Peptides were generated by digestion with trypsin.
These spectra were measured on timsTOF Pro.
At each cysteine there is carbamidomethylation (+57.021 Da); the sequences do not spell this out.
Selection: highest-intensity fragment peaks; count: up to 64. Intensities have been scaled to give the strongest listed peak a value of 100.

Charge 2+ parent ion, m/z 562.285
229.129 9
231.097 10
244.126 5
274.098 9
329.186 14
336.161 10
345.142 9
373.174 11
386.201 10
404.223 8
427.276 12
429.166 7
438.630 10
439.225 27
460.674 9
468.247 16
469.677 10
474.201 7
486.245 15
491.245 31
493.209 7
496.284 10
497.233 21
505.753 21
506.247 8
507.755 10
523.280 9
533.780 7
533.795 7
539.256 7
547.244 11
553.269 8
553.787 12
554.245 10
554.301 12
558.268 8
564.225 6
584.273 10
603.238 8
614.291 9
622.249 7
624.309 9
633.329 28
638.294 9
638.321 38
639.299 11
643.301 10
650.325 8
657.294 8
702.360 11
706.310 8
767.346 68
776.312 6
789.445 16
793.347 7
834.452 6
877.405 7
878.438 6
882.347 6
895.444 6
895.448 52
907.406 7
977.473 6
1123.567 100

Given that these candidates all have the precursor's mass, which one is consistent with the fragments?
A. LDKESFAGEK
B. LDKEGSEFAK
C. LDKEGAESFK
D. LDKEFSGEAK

Option D.

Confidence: confident
Peak identities:
1123.567 → p
767.346 → y7
895.448 → y8
638.321 → y6
491.245 → y5
633.329 → b5
439.225 → y8-H2O++
505.753 → y9++
497.233 → y9-NH3++
468.247 → b4-H2O
329.186 → y3-H2O
553.787 → p-NH3++
702.360 → b6-H2O
373.174 → DKE internal
386.201 → y4-H2O
345.142 → SGEA internal
553.269 → p-H2O++
404.223 → y4
878.438 → y8-NH3
977.473 → b9